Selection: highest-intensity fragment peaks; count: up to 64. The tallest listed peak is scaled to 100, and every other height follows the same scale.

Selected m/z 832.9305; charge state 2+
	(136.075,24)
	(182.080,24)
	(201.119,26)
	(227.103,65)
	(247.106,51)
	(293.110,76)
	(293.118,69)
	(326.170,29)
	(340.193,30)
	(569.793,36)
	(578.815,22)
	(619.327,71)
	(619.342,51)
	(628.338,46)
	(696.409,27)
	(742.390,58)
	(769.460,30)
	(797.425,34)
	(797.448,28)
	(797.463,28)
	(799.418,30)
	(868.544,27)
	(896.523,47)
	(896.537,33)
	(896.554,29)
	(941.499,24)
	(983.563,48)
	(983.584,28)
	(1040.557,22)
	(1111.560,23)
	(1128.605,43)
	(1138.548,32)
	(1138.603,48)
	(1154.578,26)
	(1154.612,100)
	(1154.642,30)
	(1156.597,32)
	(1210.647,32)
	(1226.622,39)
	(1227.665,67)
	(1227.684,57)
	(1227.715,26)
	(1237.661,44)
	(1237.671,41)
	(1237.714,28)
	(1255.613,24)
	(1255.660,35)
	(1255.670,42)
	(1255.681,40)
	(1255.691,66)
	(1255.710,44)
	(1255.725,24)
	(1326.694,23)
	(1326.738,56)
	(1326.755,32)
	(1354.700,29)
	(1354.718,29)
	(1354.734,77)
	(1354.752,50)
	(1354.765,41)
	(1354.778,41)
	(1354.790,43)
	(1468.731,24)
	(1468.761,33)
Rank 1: VPEITRTVSGNTVEY
Chance of being right: 0.99
Could also be: none close
Mods: none; Theoretical neutral mass: 1663.8417 Da; Error: +2.8 ppm; Intensity explained: 38%; Backbone bonds with an ion: 12 of 14; Protein match: Tenascin (TNC, P24821); Organism: Homo sapiens; Observed mass: 1663.846 Da; Order taken from the database: V1-P2, T5-R6
Ion assignments: 136.075 = imm Y, 182.080 = y1, 293.110 = y2-18, 326.170 = b3, 619.327 = b12-18^2+, 628.338 = b12^2+, 696.409 = b6, 742.390 = b14^2+, 769.460 = a7, 797.448 = b7, 896.523 = b8, 983.563 = b9, 1040.557 = b10, 1154.612 = b11, 1226.622 = y11, 1227.665 = a12, 1237.661 = b12-18, 1255.660 = b12, 1326.738 = a13, 1354.734 = b13, 1468.731 = y13

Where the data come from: Sample from Homo sapiens. Recorded for this sample: run type: fraction series; strain: IHW09052; material: HLA-homozygous B lymphoblastoid cells; medium: RPMI with 15% fetal bovine serum and sodium pyruvate; extract: HLA-DQ-bound peptides (SPVL3 antibody affinity eluate); fraction: RP-HPLC fraction 20. Digestion: none; peptides measured without protease treatment. The mass spectrometer was TripleTOF 5600.